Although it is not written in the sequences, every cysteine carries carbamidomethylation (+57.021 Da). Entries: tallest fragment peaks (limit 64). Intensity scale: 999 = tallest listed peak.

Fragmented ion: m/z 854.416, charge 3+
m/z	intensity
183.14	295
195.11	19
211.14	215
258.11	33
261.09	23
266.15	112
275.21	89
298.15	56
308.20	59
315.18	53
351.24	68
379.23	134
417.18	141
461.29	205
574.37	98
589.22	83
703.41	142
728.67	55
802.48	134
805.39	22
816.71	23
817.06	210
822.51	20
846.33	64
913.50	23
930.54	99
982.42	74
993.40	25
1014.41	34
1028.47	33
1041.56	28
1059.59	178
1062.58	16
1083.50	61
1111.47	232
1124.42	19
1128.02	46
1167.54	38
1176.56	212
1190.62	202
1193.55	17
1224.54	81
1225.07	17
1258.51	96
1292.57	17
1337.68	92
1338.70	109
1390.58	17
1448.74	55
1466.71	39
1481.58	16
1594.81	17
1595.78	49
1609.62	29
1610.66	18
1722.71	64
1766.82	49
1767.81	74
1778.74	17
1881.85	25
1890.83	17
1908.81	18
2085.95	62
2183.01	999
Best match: LPPAPGFDGDQEFMEQVEIWKK
Conf.: 99%
Modifications: none; Chemical formula: C118H173N27O35S; Calculated mass: 2560.2308 Da; Intensity explained: 66%; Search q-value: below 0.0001; Source protein: mRNA 3'-end-processing protein RNA14 (SMACR_08606, A0A8S8ZT32); Location: 463-484; Taxon: Sordaria macrospora; Precursor neutral mass: 2560.226 Da
Assignments: {"195.11": "PP internal", "211.14": "b2", "258.11": "QE internal", "261.09": "ME internal", "266.15": "PPA internal", "275.21": "y2", "308.20": "b3", "315.18": "WK internal", "351.24": "a4", "379.23": "b4", "417.18": "PGFD internal", "461.29": "y3", "574.37": "y4", "589.22": "PGFDGD internal", "703.41": "y5", "802.48": "y6", "913.50": "y7-NH3", "930.54": "y7", "1041.56": "y8-H2O", "1059.59": "y8", "1083.50": "y18-NH3(2+)", "1167.54": "y20-NH3(2+)", "1190.62": "y9", "1224.54": "b12", "1337.68": "y10", "1338.70": "y10 M+1", "1448.74": "y11-H2O", "1594.81": "y12", "1766.82": "y14", "1881.85": "y15", "2085.95": "y17", "2183.01": "y18"}

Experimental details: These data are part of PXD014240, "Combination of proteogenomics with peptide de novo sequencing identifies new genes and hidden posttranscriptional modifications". The sample originates from Sordaria macrospora. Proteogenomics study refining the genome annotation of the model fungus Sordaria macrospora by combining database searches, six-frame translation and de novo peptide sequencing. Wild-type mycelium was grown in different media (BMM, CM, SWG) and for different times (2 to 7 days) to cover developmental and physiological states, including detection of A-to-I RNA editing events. Sample conditions: strain: R19027 (wild type); genotype: wild type; genome: PRJNA391581; material: mycelium; time: 7 days; medium: BMM liquid medium; method: trypsin digestion, pH 8. Digest: trypsin.